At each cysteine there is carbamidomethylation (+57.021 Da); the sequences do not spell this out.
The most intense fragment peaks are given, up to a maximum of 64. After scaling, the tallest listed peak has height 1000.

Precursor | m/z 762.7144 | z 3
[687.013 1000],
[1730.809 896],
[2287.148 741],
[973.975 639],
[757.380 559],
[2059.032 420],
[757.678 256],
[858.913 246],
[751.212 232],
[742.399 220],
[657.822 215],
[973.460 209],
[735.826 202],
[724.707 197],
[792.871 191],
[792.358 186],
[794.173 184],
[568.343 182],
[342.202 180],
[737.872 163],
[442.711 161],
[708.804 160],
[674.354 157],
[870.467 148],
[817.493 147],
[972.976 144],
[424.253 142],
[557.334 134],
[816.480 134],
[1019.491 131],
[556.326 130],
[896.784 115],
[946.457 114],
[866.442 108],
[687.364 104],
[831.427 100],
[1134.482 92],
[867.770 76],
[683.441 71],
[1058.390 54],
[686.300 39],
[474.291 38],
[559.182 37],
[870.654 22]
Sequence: DIIK[hydroxyisobutyryl]FLQDHGSDSFLAEHK, probability 40%; none of these, probability 60%
Peaks accounted for: 342.202 = b3; 556.326 = b4; 735.826 = y13²⁺; 792.358 = y14²⁺; 816.480 = b6; 831.427 = y7; 946.457 = y8; 972.976 = y16²⁺; 1730.809 = y15

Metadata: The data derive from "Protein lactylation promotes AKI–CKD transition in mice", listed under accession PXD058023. The biological source of the sample is Mus musculus. Conditions of this sample: material: kidney. Proteins were subjected to digestion with trypsin. These spectra were measured on timsTOF Pro. Multiply charged fragments may be listed at their singly charged m/z, since the data were charge-deconvoluted.